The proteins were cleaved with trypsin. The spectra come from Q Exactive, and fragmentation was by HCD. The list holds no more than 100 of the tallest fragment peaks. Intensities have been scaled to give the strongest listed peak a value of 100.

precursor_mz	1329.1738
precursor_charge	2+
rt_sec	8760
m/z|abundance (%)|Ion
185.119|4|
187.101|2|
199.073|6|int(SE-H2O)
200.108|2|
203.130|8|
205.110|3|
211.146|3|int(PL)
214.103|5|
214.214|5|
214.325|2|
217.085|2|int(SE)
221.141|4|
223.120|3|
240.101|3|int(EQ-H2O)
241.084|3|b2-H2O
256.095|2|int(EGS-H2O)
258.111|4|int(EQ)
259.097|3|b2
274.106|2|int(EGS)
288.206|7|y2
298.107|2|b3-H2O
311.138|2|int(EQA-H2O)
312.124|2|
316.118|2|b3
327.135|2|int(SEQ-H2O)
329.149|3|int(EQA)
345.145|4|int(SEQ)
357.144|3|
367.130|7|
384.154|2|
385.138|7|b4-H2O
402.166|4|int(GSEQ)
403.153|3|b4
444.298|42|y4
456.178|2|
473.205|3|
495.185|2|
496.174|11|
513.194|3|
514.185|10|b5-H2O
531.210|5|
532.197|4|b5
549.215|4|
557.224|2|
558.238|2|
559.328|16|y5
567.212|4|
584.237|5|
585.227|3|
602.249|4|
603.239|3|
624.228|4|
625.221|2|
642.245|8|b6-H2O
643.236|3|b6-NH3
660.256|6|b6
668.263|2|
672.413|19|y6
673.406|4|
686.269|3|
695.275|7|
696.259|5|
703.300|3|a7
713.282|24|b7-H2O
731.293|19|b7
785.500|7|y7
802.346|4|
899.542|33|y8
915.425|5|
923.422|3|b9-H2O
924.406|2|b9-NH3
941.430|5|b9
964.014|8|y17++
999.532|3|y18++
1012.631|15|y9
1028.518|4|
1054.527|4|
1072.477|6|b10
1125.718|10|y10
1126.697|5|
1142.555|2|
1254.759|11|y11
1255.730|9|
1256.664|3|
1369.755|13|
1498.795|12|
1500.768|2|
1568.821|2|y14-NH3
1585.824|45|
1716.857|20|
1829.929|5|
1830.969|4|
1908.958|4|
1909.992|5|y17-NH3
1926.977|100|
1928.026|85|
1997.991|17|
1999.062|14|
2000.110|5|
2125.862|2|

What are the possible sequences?
EEGSEQAPLMSEDELINIIDGVLR
P(correct): 99%